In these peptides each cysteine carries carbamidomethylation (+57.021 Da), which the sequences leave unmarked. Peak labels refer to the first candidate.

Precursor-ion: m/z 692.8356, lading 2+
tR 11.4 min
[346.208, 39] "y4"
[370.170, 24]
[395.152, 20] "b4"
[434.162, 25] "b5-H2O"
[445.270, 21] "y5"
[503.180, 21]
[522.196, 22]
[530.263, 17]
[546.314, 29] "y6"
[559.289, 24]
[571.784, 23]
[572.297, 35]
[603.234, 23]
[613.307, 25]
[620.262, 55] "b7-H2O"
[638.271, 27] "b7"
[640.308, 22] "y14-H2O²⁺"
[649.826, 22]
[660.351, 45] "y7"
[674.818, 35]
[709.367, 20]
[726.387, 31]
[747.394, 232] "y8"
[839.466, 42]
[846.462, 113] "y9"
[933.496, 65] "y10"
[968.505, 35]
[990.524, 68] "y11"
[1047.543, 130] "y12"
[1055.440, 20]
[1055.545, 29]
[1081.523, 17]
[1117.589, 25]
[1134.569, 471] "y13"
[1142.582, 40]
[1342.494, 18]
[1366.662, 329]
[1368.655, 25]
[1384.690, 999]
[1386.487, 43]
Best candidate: SYSGGSVSNTVAAGK 0.99
Chemical formula: C57H93N17O23
Calculated mass: 1383.6630 Da
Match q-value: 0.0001
Measured neutral mass: 1383.657 Da
Order not shown by the fragments: S1-Y2, A12-K15

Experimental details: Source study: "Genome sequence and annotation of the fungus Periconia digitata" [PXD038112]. Sample from Periconia digitata. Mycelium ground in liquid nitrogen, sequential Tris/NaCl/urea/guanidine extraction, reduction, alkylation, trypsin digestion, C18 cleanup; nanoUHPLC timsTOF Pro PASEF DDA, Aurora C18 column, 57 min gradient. Conditions of this sample: strain: Y3 (CNCM I-4278); material: mycelium. The protease here was trypsin. Recorded on timsTOF Pro.